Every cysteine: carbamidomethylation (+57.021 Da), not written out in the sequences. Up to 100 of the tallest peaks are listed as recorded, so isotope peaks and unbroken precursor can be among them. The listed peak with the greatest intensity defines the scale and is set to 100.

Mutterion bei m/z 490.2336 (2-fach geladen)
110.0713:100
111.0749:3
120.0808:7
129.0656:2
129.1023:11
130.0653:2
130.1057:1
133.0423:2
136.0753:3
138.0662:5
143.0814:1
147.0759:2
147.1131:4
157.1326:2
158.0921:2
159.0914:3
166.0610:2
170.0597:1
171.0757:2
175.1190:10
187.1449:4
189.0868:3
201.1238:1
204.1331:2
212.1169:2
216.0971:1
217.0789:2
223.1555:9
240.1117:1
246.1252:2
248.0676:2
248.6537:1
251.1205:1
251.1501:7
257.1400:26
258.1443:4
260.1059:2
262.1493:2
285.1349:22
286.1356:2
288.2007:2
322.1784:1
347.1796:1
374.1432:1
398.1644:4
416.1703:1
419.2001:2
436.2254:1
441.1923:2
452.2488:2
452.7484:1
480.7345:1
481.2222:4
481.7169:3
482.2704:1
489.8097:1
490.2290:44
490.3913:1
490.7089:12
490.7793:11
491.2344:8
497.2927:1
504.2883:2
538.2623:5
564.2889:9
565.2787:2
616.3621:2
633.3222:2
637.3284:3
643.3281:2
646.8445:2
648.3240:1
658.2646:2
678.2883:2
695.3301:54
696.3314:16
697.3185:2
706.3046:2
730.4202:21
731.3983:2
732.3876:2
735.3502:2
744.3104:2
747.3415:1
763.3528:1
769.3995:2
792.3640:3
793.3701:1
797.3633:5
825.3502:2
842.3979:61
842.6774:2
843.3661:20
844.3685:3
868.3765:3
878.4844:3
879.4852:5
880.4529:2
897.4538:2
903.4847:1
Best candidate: HFMQNFR
Confidence: 0.99
Mods: none
Chemical formula: C44H62N14O10S
Theoretical neutral mass: 978.4494 Da
Share of listed intensity explained: 61%
Backbone bonds with an ion: 5 of 6
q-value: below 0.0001
Source protein: Chondroitin sulfate N-acetylgalactosaminyltransferase 1 (Csgalnact1, Q8BJQ9)
Position in protein: 276-282
Measured neutral mass: 978.453 Da
Order taken from the database: N5-F6
Fragment matches: 175.12 [y1], 436.23 [y3], 564.29 [y4], 695.33 [y5], 842.40 [y6], 285.13 [b2], 416.17 [b3], 158.09 [y1-NH3], 419.20 [y3-NH3], 398.16 [b3-H2O], 257.14 [a2], 481.22 [precursor-H2O++], 481.72 [precursor-NH3++], 490.23 [precursor++], 260.11 [int(MQ)], 110.07 [imm H], 120.08 [imm F], 111.07 [imm H isotope], 258.14 [a2 isotope], 286.14 [b2 isotope], 696.33 [y5 isotope]

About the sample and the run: This sample is of Mus musculus origin. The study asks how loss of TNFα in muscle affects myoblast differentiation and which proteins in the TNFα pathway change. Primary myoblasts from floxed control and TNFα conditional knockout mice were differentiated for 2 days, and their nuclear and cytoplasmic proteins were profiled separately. Sample details: material: primary myoblasts; genotype: floxed control (Tnf flox); time: 2 days differentiation; extract: nuclear protein fraction. The protease used was trypsin. The fragmentation method was HCD, and the measurements were made on Orbitrap Exploris 480.